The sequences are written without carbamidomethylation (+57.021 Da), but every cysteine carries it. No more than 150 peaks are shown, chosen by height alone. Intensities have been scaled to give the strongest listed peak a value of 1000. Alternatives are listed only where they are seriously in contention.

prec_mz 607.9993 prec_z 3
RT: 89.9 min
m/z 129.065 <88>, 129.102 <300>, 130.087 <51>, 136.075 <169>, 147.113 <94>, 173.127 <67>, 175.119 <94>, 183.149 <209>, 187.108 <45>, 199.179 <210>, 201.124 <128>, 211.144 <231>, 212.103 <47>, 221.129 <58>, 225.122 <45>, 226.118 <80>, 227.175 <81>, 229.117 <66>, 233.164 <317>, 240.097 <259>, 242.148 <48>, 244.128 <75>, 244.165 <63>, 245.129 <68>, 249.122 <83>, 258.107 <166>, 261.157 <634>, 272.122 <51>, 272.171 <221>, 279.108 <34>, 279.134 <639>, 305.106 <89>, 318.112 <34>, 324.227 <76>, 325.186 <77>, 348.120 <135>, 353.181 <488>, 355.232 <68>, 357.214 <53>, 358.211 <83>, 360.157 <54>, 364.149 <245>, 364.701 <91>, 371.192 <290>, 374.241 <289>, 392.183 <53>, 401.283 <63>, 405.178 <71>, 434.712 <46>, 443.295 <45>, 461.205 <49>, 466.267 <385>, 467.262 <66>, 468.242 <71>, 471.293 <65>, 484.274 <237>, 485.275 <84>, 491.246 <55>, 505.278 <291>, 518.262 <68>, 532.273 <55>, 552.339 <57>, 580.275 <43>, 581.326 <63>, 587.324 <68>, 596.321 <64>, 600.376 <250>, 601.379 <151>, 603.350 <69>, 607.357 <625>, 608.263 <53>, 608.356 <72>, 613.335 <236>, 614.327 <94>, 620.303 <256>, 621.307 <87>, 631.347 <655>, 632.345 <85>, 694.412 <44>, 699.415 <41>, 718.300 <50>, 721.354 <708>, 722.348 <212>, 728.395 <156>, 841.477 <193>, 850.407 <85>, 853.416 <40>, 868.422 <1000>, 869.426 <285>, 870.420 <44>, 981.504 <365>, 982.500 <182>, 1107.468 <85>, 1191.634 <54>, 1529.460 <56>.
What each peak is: 129.102 is y1-H2O; 130.087 is y1-NH3; 147.113 is y1; 183.149 is internal PL-CO; 199.179 is internal LL-CO; 211.144 is internal PL; 221.129 is internal FT-CO; 227.175 is internal LL; 240.097 is b2-H2O; 242.148 is internal QL; 244.128 is y2-NH3; 245.129 is internal FP; 249.122 is internal FT; 258.107 is b2; 261.157 is y2; 324.227 is internal PLI; 348.120 is internal TDM; 353.181 is b3-H2O; 355.232 is internal QLL; 357.214 is y3-NH3; 358.211 is internal LFP; 360.157 is internal DML; 364.149 is internal FTD; 371.192 is b3; 374.241 is y3; 434.712 is y7²⁺; 461.205 is internal TDML; 466.267 is b4-H2O; 471.293 is internal LLFP; 484.274 is b4; 485.275 is b4 iso1; 505.278 is y4; 587.324 is y10-H2O²⁺; 596.321 is y10²⁺; 603.350 is a5; 613.335 is b5-H2O; 614.327 is b5-NH3; 620.303 is y5; 621.307 is y5 iso1; 631.347 is b5; 632.345 is b5 iso1; 721.354 is y6; 728.395 is b6; 841.477 is b7; 850.407 is y7-H2O; 868.422 is y7; 869.426 is y7 iso1; 981.504 is y8; 982.500 is y8 iso1; 1191.634 is y10
Best hit: EQLLFPLIFTDMLNK
Posterior probability: 99%
Mods: none
Theoretical neutral mass: 1820.9746 Da
Precursor error: +0.8 ppm
Share of listed intensity explained: 68%
Bond coverage: 13 of 14
From protein: Small ribosomal subunit protein uS9m (PSYICH_LOCUS9284, A0A9P0CYB0)
Measured neutral mass: 1820.976 Da

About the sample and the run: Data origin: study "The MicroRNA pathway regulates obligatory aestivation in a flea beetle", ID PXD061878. The sample is from Psylliodes chrysocephalus. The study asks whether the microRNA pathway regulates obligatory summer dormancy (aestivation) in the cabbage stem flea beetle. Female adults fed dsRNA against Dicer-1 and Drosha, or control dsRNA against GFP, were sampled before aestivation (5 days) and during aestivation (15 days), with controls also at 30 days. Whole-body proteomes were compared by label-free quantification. Recorded for this sample: material: whole body, adult females (pool of 4). The peptides result from digestion with trypsin. Fragment spectra were generated by HCD and measured on Q Exactive.